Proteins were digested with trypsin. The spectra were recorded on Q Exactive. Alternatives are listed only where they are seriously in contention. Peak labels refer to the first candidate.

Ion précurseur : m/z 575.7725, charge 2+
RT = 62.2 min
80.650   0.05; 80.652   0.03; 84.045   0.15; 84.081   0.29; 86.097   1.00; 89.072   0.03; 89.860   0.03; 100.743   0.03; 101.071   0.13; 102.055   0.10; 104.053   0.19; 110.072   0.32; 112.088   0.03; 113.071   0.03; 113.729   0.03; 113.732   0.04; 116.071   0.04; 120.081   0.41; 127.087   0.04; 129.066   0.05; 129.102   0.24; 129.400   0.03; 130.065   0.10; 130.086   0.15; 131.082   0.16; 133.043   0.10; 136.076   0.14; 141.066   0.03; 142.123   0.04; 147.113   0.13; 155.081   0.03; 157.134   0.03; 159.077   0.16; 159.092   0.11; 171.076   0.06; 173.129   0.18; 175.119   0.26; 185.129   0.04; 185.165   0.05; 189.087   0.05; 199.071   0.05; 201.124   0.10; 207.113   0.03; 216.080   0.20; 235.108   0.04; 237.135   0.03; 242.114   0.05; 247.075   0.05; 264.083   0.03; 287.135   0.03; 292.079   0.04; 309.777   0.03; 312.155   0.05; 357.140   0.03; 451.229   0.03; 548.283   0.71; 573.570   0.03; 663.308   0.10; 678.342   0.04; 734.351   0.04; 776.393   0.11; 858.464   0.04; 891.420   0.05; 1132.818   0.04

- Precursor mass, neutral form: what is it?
  Result 1149.530 Da; calc: (m/z − 1.00728) × 2.

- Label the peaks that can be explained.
  175.119 y1
451.229 y3
548.283 y4
663.308 y5
776.393 y6
891.420 y7
159.077 b2
287.135 y2-NH3
141.066 b2-H2O
242.114 b3-H2O
357.140 b4-H2O
131.082 a2
171.076 internal-ST-H2O
189.087 internal-ST
84.045 immonium E-H2O
86.097 immonium L/I
102.055 immonium E
112.088 immonium R-NH3
120.081 immonium F

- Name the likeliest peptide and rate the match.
  1) ASTDLDPFER (99%)

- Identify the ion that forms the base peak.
  For m/z 86.097, the assignment is immonium L/I: the immonium ion of leucine or isoleucine.

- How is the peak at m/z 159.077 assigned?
  At m/z 159.077: b2, corresponding to the first 2 residues (AS), charge 1+.